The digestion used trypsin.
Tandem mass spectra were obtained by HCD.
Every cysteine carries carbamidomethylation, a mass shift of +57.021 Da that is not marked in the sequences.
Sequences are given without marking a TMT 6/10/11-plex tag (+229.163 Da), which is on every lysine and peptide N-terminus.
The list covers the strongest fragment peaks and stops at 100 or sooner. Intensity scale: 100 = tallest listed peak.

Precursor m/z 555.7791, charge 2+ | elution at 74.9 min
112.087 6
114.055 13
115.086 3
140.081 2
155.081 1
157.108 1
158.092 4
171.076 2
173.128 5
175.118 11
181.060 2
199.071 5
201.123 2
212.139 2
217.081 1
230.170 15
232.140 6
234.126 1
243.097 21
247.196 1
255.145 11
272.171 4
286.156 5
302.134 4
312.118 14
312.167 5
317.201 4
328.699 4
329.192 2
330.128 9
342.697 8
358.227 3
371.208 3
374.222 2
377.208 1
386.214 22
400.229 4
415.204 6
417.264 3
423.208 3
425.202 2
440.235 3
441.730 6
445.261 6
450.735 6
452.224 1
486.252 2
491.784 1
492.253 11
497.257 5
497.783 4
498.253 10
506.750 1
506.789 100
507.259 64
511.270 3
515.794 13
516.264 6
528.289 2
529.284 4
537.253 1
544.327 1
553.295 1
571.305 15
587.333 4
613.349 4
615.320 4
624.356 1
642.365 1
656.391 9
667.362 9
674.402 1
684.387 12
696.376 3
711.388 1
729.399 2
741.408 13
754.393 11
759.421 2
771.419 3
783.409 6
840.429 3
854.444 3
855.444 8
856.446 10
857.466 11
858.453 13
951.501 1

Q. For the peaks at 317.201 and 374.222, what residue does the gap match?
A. The residue mass of glycine (G) is 57.021, which matches the gap of 57.021.

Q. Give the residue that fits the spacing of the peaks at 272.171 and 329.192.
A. Here the gap is 57.021, a match for glycine (G) with its residue mass of 57.021.

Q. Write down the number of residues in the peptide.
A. It has 9 residues.

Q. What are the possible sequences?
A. {"SGAVS(+79.97)AGPR": "confident"}

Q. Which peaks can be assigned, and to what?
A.
| m/z | ion |
|---|---|
| 112.09 | imm(R-17) |
| 157.11 | y1-18 |
| 158.09 | y1-17 |
| 175.12 | y1 |
| 230.17 | intact tag |
| 255.15 | y2-17 |
| 272.17 | y2 |
| 312.17 | y3-17 |
| 317.20 | b1 |
| 329.19 | y3 |
| 374.22 | b2 |
| 400.23 | y4 |
| 417.26 | a3 |
| 445.26 | b3 |
| 506.79 | precursor-98^2 |
| 544.33 | b4 |
| 613.35 | b5-98 |
| 684.39 | b6-98 |
| 696.38 | y8-98 |
| 741.41 | b7-98 |